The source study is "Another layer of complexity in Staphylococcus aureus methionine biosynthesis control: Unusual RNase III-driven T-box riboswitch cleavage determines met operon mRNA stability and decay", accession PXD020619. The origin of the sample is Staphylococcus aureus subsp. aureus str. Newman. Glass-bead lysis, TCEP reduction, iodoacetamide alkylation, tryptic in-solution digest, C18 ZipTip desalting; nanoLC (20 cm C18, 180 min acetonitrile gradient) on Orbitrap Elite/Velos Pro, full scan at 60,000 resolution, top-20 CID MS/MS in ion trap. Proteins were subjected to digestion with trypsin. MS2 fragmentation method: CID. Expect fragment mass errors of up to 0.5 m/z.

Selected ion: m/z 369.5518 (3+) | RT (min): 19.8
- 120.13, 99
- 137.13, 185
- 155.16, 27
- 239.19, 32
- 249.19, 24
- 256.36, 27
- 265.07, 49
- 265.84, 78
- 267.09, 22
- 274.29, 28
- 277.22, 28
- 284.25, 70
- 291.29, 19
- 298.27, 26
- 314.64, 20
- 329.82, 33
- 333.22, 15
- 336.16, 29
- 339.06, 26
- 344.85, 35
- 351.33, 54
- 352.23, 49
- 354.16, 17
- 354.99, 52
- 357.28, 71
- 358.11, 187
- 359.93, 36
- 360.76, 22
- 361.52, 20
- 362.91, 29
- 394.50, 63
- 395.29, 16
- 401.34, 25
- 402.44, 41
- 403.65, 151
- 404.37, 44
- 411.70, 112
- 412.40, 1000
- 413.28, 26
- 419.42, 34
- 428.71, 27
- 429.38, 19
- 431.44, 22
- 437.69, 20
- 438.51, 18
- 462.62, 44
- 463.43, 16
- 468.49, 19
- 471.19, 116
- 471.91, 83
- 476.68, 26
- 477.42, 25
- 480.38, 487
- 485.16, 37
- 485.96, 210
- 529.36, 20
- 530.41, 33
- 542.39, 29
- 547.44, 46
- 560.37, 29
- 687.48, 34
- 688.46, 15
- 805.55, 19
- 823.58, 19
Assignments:
- y1, 155.16
- y3, 419.42
- y4, 547.44
- y6^2, 412.40
- y7^2, 480.38
- b2, 284.25
- b4, 560.37
- b5^2, 344.85
- y1-H2O, 137.13
- y7-H2O^2, 471.19
- y6-H2O^2 or y6-NH3^2, 403.65
- imm F, 120.13
What it could be:
  FK(+8)FEQQK(+8)K(+8) (0.99)
Mods: a heavy SILAC label on K2, a heavy SILAC label on K7 and a heavy SILAC label on K8; Calculated monoisotopic mass: 1105.6346 Da; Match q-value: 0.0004; Source protein: Translation initiation factor IF-3 (infC, A6QHL4); Taxon: Staphylococcus aureus; Order not fixed by the main ion series: F3-E4, Q6-K7